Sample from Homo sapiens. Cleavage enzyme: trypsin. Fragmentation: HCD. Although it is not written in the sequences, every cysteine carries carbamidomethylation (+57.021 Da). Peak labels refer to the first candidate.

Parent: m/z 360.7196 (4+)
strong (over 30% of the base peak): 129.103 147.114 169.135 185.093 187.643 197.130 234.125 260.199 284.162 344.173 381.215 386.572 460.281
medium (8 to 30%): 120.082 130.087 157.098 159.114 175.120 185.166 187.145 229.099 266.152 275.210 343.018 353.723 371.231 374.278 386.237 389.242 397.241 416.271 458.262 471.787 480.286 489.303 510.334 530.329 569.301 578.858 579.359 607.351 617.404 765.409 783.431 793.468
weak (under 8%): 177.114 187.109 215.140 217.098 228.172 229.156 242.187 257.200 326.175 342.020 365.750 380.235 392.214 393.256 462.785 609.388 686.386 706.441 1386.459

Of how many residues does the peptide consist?
The peptide has 13 residues.

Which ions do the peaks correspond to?
129.103 y1-H2O+, 130.087 y1-NH3+, 147.114 y1+, 157.098 a2+, 185.093 b2+, 187.643 y3++, 257.200 y2-H2O+, 266.152 b3-H2O+, 275.210 y2+, 284.162 b3+, 326.175 int. PVE, 365.750 y6++, 374.278 y3+, 381.215 b4+, 386.237 y10+++, 386.572 y10+++ M+1, 416.271 y7++, 458.262 int. TLKD, 471.787 y8-H2O++, 480.286 b5+, 489.303 y4+, 530.329 y9++, 578.858 y10++, 617.404 y5+

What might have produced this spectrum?
1. SPVPVETLKDVKK | 0.99

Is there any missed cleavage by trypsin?
2 altogether: after K9 and K12.

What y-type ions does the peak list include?
y1, y2, y3, y4, y5, y6, y7, y9 and y10.

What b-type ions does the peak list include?
b2, b3, b4 and b5.

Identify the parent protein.
Leucine-rich repeat flightless-interacting protein 1 (LRRFIP1, Q32MZ4), residues 581 to 593.